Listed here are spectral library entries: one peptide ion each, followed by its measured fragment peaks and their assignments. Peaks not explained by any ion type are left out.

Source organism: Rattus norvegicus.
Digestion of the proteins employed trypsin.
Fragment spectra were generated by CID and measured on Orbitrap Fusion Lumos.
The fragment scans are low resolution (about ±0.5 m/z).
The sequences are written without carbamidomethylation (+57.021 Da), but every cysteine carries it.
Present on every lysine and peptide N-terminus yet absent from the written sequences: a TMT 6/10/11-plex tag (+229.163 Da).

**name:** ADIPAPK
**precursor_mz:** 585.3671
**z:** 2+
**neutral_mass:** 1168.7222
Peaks
869.55: 9 y(6)
794.40: 3 b(6)
754.52: 54 y(5)
697.40: 17 b(5)
642.36: 4 y(4) 13C
641.39: 91 y(4)
626.37: 5 b(4)
576.42: 15 parent-H2O(2+)
544.33: 7 y(3)
530.21: 4 b(3) 13C
529.29: 59 b(3)
473.31: 47 y(2)
417.17: 3 b(2) 13C
416.26: 100 b(2)
376.23: 7 y(1)
301.25: 7 b(1)
Estimated confidence: 99%

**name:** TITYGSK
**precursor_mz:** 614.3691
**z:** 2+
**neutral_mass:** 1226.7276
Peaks
897.49: 53 y(6)
852.36: 8 b(6)
785.45: 8 y(5) 13C
784.42: 69 y(5)
765.49: 13 b(5)
708.41: 15 b(4)
690.38: 14 b(4)-H2O
683.37: 43 y(4)
680.44: 7 a(4)
605.44: 100 parent-H2O(2+)
545.35: 30 b(3)
527.23: 7 b(3)-H2O
520.27: 36 y(3)
463.42: 13 y(2)
449.25: 9 y(6)(2+)
444.28: 34 b(2)
426.21: 7 b(2)-H2O
416.29: 8 a(2)
376.29: 14 y(1)
359.23: 11 y(1)-NH3
331.24: 29 b(1)
303.33: 7 a(1)
Estimated confidence: 99%

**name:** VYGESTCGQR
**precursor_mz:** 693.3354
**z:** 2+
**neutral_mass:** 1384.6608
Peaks
1211.59: 19 b(9)
1183.56: 3 a(9)
1083.50: 7 b(8)
1058.51: 6 y(9) 13C
1057.48: 100 y(9)
1040.46: 3 y(9)-NH3
1039.47: 2 y(9)-H2O
1026.50: 12 b(7)
1008.46: 4 b(7)-H2O
998.52: 3 a(7)
894.40: 33 y(8)
866.44: 15 b(6)
848.42: 9 b(6)-H2O
838.32: 4 y(7) 13C
837.33: 6 y(7)
765.42: 11 b(5)
747.35: 3 b(5)-H2O
708.31: 32 y(6)
684.51: 58 parent-H2O(2+)
678.36: 45 b(4)
650.36: 6 a(4)
621.32: 4 y(5)
549.31: 10 b(3)
520.21: 5 y(4)
503.27: 5 y(4)-NH3
492.31: 17 b(2)
464.25: 4 a(2)
360.14: 3 y(3)
343.18: 2 y(3)-NH3
329.25: 31 b(1)
301.27: 18 a(1)
Estimated confidence: 99%

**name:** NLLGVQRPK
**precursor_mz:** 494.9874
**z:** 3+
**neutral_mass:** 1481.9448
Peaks
913.66: 3 y(6)
854.48: 6 b(6)
727.40: 6 b(5) 13C
726.48: 19 b(5)
628.48: 3 b(4) 13C
627.45: 49 b(4)
570.49: 34 b(3) or y(8)(2+)
513.94: 10 y(7)(2+)
505.98: 18 b(7)(2+)
474.37: 11 y(2) 13C
473.38: 100 y(2)
457.33: 20 b(2) or y(6)(2+)
376.23: 17 y(1)
344.22: 9 b(1)
Estimated confidence: 99%